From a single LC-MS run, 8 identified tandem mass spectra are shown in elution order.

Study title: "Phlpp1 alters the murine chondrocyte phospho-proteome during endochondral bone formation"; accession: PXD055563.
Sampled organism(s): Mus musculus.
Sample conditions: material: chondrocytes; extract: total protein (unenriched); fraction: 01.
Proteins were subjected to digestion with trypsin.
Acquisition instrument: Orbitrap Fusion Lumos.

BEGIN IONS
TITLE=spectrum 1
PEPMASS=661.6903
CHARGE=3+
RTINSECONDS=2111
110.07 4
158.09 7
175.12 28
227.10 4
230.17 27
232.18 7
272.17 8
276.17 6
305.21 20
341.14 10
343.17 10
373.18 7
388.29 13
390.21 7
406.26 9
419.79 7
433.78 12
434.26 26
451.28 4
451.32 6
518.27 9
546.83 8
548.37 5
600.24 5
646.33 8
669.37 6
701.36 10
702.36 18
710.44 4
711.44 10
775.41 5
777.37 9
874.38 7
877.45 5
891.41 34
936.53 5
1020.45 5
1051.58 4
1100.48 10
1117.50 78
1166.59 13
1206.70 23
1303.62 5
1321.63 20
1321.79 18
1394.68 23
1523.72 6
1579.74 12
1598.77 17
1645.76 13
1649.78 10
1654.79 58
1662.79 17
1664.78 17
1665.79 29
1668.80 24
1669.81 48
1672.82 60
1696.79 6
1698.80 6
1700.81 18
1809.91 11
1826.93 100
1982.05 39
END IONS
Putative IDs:
* [+304.2071]-EK[+304.2071]PENMQQNTR: secure
PTMs: a TMTpro tag on the N-terminus and a TMTpro tag on K2
Calculated monoisotopic mass: 1982.0501 Da
Intensity explained: 32%
Protein match: Tumor-associated glycoprotein E4 (Pvr, Q60977)
Taxon: Mus musculus
Residues whose order the peaks leave open: none
Interpreted peaks: {"158.09": "y1-NH3", "175.12": "y1", "276.17": "y2", "305.21": "whole tag", "341.14": "internal PEN", "373.18": "y3-NH3", "390.21": "y3", "406.26": "a1", "433.78": "b2++", "434.26": "b1", "518.27": "y4", "546.83": "b4++", "600.24": "internal PENMQ", "646.33": "y5", "669.37": "b6++", "775.41": "y10++", "777.37": "y6", "874.38": "y7-NH3", "891.41": "y7", "1020.45": "y8", "1100.48": "y9-NH3", "1117.50": "y9", "1206.70": "b5"}

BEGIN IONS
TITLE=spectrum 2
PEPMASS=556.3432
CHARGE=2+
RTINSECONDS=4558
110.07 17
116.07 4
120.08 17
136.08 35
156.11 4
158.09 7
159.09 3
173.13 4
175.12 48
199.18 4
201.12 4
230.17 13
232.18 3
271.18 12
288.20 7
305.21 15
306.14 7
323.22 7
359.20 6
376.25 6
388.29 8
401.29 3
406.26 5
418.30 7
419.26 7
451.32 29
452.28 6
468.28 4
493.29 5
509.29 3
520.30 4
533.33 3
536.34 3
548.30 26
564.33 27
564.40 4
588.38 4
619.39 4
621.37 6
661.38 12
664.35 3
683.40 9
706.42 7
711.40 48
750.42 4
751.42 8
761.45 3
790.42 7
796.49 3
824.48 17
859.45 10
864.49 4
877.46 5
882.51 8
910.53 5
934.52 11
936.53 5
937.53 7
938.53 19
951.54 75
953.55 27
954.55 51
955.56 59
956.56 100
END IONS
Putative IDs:
* [+304.2071]-TSAFILR: secure
PTMs: a TMTpro tag on the N-terminus
Calculated monoisotopic mass: 1110.6722 Da
Intensity explained: 27%
Protein match: Beta-glucuronidase (Gusb, P12265)
Taxon: Mus musculus
Residues whose order the peaks leave open: none
Interpreted peaks: {"120.08": "imm(F)", "158.09": "y1-NH3", "175.12": "y1", "271.18": "y2-NH3", "288.20": "y2", "305.21": "whole tag", "306.14": "internal SAF", "401.29": "y3", "406.26": "b1", "493.29": "b2", "536.34": "a3", "564.33": "b3", "619.39": "y5", "683.40": "a4", "706.42": "y6", "711.40": "b4", "796.49": "a5", "824.48": "b5"}

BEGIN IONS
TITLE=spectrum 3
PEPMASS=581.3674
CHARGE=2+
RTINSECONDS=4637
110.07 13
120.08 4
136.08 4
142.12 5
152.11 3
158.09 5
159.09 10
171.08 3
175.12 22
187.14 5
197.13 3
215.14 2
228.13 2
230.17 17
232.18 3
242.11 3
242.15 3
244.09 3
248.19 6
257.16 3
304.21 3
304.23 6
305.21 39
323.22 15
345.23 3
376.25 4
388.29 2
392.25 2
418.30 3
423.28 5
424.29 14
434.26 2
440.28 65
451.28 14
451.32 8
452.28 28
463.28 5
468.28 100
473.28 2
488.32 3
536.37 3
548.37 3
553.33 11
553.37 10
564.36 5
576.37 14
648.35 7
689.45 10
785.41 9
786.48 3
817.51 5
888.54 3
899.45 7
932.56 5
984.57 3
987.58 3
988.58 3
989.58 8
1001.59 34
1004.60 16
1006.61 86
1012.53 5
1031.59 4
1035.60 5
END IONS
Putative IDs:
* [+304.2071]-ASLLQAVR: probable
PTMs: a TMTpro tag on the N-terminus
Calculated monoisotopic mass: 1160.7202 Da
Intensity explained: 17%
Protein match: Matrilin-1 (Matn1, P51942)
Taxon: Mus musculus
Residues whose order the peaks leave open: none
Interpreted peaks: {"158.09": "y1-NH3", "175.12": "y1", "257.16": "y2-NH3", "305.21": "whole tag", "345.23": "y3", "376.25": "b1", "463.28": "b2", "473.28": "y4", "548.37": "a3", "576.37": "b3", "689.45": "b4", "786.48": "y7", "817.51": "b5", "888.54": "b6"}

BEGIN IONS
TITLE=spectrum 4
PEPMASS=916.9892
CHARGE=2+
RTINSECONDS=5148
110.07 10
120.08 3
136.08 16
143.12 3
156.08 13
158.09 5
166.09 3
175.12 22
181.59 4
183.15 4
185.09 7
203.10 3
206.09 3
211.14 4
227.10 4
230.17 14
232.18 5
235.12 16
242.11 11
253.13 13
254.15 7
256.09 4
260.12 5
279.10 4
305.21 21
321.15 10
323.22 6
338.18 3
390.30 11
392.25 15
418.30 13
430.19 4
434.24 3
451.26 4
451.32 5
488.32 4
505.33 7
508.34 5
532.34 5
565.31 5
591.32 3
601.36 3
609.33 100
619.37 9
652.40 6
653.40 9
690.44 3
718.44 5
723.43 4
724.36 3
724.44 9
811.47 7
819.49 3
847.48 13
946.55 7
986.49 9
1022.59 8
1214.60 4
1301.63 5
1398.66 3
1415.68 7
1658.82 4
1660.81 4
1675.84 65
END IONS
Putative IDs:
* [+304.2071]-INSVEVYDGTLYR: secure
PTMs: a TMTpro tag on the N-terminus
Calculated monoisotopic mass: 1831.9641 Da
Intensity explained: 50%
Protein match: Inactive tyrosine-protein kinase 7 (Ptk7, Q8BKG3)
Taxon: Mus musculus
Residues whose order the peaks leave open: G9-T10
Interpreted peaks: {"136.08": "imm(Y)", "158.09": "y1-NH3", "175.12": "y1", "279.10": "internal YD", "305.21": "whole tag", "321.15": "y2-NH3", "338.18": "y2", "390.30": "a1", "418.30": "b1", "430.19": "internal NSVE", "434.24": "y3-NH3", "451.26": "y3", "532.34": "b2", "591.32": "y5-H2O", "601.36": "b3-H2O", "609.33": "y5", "619.37": "b3", "690.44": "a4", "718.44": "b4", "724.36": "y6", "819.49": "a5", "847.48": "b5", "946.55": "b6", "986.49": "y8", "1214.60": "y10", "1301.63": "y11", "1398.66": "y12-NH3", "1415.68": "y12"}

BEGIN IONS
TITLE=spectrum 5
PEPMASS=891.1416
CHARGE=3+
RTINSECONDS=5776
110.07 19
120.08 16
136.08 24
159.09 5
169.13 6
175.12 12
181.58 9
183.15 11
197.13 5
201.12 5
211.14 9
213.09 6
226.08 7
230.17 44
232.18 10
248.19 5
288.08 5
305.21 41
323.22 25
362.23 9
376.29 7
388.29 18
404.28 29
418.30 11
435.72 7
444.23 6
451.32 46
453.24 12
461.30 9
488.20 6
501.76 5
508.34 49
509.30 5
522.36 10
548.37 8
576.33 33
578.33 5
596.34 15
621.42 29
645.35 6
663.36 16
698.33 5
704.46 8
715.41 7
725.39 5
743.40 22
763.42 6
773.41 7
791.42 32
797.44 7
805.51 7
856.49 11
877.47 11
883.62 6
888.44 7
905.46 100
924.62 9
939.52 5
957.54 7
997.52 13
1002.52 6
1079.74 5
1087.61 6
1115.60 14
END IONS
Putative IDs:
* [+304.2071]-VGDSQNPLLSDGDLSTM[+15.9949]IGK[+304.2071]: secure
PTMs: a TMTpro tag on the N-terminus, oxidation on M17 and a TMTpro tag on K20
Calculated monoisotopic mass: 2670.4031 Da
Intensity explained: 54%
Protein match: Transcription initiation factor IIB (Gtf2b, P62915)
Taxon: Mus musculus
Residues whose order the peaks leave open: L9-M17
Interpreted peaks: {"183.15": "internal PL-CO", "201.12": "internal LS", "211.14": "internal PL", "288.08": "internal DGD", "305.21": "whole tag", "376.29": "a1", "404.28": "b1", "451.32": "y1", "461.30": "b2", "508.34": "y2", "576.33": "b3", "621.42": "y3", "645.35": "b4-H2O", "663.36": "b4", "704.46": "y4-CH4SO", "763.42": "a5", "773.41": "b5-H2O", "791.42": "b5", "805.51": "y5-CH4SO", "877.47": "a6", "888.44": "b6-NH3", "905.46": "b6", "1002.52": "b7", "1087.61": "a8", "1115.60": "b8"}

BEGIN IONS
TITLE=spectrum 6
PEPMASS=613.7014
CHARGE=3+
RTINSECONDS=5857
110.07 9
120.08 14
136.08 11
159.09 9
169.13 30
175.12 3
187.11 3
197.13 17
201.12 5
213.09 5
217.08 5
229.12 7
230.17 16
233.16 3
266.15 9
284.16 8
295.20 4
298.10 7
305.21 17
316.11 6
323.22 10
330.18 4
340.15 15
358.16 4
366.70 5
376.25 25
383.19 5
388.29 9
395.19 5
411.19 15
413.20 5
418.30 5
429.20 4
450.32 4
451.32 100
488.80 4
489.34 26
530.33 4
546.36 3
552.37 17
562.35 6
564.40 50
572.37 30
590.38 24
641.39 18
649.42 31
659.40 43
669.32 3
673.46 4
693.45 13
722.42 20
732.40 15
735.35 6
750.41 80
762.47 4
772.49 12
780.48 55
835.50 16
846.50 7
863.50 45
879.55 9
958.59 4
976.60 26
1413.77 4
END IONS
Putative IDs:
* [+304.2071]-ALTC[+57.0215]IPVSELK[+304.2071]: secure
PTMs: a TMTpro tag on the N-terminus, carbamidomethylation on C4 and a TMTpro tag on K11
Calculated monoisotopic mass: 1838.0833 Da
Intensity explained: 65%
Protein match: Peptide-N(4)-(N-acetyl-beta-glucosaminyl)asparagine amidase (Ngly1, Q9JI78)
Taxon: Mus musculus
Residues whose order the peaks leave open: none
Interpreted peaks: {"169.13": "internal PV-CO", "187.11": "internal VS", "197.13": "internal PV", "217.08": "internal SE", "266.15": "internal PVS-H2O", "284.16": "internal PVS", "305.21": "whole tag", "376.25": "b1", "413.20": "internal PVSE", "451.32": "y1", "488.80": "y6++", "489.34": "b2", "564.40": "y2", "572.37": "b3-H2O", "590.38": "b3", "693.45": "y3", "722.42": "a4", "732.40": "b4-H2O", "750.41": "b4", "762.47": "y4-H2O", "780.48": "y4", "835.50": "a5", "863.50": "b5", "879.55": "y5", "958.59": "y6-H2O", "976.60": "y6"}

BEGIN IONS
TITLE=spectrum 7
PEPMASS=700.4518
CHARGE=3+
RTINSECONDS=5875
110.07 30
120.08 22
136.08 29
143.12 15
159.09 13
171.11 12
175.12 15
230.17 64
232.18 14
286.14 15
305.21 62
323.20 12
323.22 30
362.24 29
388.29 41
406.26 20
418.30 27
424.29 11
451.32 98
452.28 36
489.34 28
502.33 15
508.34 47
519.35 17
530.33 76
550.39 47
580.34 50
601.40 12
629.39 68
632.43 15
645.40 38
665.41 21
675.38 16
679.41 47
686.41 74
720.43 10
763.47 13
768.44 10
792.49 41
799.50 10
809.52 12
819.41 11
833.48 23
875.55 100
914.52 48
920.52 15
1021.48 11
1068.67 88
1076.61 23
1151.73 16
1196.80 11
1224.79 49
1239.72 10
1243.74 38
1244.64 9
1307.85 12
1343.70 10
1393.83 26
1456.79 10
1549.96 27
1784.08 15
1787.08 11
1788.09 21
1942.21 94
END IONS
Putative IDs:
* [+304.2071]-FQVLK[+304.2071]PLDVK[+304.2071]: secure
PTMs: a TMTpro tag on the N-terminus, a TMTpro tag on K5 and a TMTpro tag on K10
Calculated monoisotopic mass: 2098.3336 Da
Intensity explained: 33%
Protein match: Trafficking protein particle complex subunit 13 (Trappc13, Q3TIR1)
Taxon: Mus musculus
Residues whose order the peaks leave open: P6-L7
Interpreted peaks: {"120.08": "imm(F)", "305.21": "whole tag", "424.29": "a1", "451.32": "y1", "452.28": "b1", "550.39": "y2", "580.34": "b2", "665.41": "y3", "679.41": "b3", "792.49": "b4", "875.55": "y5", "1196.80": "a5", "1224.79": "b5", "1307.85": "y6", "1549.96": "b8"}

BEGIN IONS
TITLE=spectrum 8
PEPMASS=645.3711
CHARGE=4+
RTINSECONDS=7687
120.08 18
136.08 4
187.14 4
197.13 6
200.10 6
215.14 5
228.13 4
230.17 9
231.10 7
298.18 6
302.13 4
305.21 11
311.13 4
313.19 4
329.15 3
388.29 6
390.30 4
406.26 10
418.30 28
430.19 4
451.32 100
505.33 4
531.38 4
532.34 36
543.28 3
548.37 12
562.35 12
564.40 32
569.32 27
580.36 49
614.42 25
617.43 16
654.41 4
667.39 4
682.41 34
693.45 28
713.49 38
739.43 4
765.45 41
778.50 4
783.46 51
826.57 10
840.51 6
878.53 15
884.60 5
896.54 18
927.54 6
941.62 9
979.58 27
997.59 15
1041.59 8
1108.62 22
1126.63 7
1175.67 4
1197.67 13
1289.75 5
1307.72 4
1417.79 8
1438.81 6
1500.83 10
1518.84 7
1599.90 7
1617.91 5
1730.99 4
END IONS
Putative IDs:
* [+304.2071]-TYLTITEAQLVNSFLEK[+304.2071]: secure
PTMs: a TMTpro tag on the N-terminus and a TMTpro tag on K17
Calculated monoisotopic mass: 2577.4551 Da
Intensity explained: 65%
Protein match: RRP12-like protein (Rrp12, Q6P5B0)
Taxon: Mus musculus
Residues whose order the peaks leave open: Q9-L10
Interpreted peaks: {"120.08": "imm(F)", "136.08": "imm(Y)", "187.14": "internal LT-CO", "197.13": "internal LT-H2O", "200.10": "internal AQ", "215.14": "internal LT", "231.10": "internal TE", "302.13": "internal TEA", "305.21": "whole tag", "311.13": "internal EAQ-H2O", "313.19": "internal AQL", "329.15": "internal EAQ", "406.26": "b1", "430.19": "internal TEAQ", "451.32": "y1", "562.35": "y2-H2O", "569.32": "b2", "580.36": "y2", "654.41": "a3", "682.41": "b3", "693.45": "y3", "765.45": "b4-H2O", "783.46": "b4", "840.51": "y4", "878.53": "b5-H2O", "896.54": "b5", "927.54": "y5", "979.58": "b6-H2O", "997.59": "b6", "1041.59": "y6", "1108.62": "b7-H2O", "1126.63": "b7", "1197.67": "b8", "1307.72": "b9-H2O", "1438.81": "b10"}